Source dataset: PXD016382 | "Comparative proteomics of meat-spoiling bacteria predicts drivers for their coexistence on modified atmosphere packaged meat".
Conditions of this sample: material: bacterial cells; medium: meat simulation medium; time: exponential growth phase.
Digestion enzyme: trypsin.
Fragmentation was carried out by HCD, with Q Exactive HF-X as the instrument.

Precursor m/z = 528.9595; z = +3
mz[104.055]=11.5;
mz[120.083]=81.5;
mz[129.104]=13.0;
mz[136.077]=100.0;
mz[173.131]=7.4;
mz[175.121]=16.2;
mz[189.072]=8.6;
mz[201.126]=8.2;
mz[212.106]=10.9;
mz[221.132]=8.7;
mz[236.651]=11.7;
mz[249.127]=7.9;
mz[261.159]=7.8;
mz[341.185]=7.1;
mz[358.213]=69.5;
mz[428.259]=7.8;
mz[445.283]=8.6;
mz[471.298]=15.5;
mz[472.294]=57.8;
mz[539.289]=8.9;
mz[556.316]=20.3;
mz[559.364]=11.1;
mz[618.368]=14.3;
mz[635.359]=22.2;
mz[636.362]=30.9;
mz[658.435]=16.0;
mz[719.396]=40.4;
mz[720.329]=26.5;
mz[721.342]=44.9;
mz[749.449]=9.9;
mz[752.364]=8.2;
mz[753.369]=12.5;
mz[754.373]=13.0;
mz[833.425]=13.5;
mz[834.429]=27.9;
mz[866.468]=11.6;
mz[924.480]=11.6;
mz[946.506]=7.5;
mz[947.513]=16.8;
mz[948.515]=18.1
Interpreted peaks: 261.159 y2, 358.213 y3, 471.298 y4, 618.368 y5, 428.259 b4, 556.316 b5, 129.104 y1-H2O, 341.185 y3-NH3, 539.289 b5-NH3, 212.106 int PN, 221.132 int FT-CO, 249.127 int FT, 120.083 F immonium, 136.077 Y immonium
Interpretation: KGELQYFTFLPNK
Match confidence: 0.99
Competing matches: none in contention
Chemical formula: C76H113N17O20
Matched intensity: 44%
From protein: UDP-N-acetylmuramate--alanine ligase (KII88_01035, A0AB35FX59)
Protein's organism: Leuconostoc gelidum
Observed mass: 1583.857 Da
Apparently also in the isolation window: RVDYADLLYPSIR/3 at m/z 527.63, with 175.121 y1, 472.294 y4, 635.359 y5, 833.425 b7, 946.506 b8